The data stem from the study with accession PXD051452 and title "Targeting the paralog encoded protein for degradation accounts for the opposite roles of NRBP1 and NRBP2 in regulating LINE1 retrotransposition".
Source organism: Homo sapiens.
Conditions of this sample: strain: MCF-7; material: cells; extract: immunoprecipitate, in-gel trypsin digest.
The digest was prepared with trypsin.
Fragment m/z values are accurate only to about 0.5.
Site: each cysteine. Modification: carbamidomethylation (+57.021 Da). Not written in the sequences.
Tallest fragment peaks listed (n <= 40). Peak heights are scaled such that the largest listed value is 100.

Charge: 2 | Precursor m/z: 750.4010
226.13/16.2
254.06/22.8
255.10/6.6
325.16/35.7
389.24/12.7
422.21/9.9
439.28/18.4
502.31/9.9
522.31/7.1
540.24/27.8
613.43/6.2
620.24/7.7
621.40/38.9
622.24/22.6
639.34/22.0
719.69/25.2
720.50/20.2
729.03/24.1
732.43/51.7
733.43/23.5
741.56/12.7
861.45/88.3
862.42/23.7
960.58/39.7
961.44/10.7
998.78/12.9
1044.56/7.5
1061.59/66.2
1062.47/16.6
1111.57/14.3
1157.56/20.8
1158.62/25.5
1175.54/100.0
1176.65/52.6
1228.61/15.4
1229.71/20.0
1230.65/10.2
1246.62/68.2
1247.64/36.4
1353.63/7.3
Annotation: 226.13 -> a2; 254.06 -> b2; 325.16 -> b3; 389.24 -> y3; 422.21 -> b4-17; 439.28 -> b4; 502.31 -> y4; 540.24 -> b5; 613.43 -> y5-18; 621.40 -> b6-18; 639.34 -> b6; 741.56 -> parent-18^2; 861.45 -> y7; 862.42 -> y7+i; 960.58 -> y8; 961.44 -> y8+i; 1044.56 -> y9-17; 1061.59 -> y9; 1062.47 -> y9+i; 1111.57 -> b10; 1157.56 -> y10-18; 1158.62 -> y10-17; 1175.54 -> y10; 1176.65 -> y10+i; 1228.61 -> y11-18; 1229.71 -> y11-17; 1230.65 -> y11-17+i; 1246.62 -> y11; 1247.64 -> y11+i; 1353.63 -> b12
Best hit: [+26.0157]-NLANTVTEEILEK
P(correct): 85%
Competing matches: other (prob. 15%)
Theoretical neutral mass: 1498.7879 Da | Intensity explained: 81% | Bonds covered: 8 of 12 | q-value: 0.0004 | Protein: Heterogeneous nuclear ribonucleoprotein Q (SYNCRIP, O60506) | Protein's organism: Homo sapiens | Order not shown by the fragments: N1-L2, T7-E9, L11-E12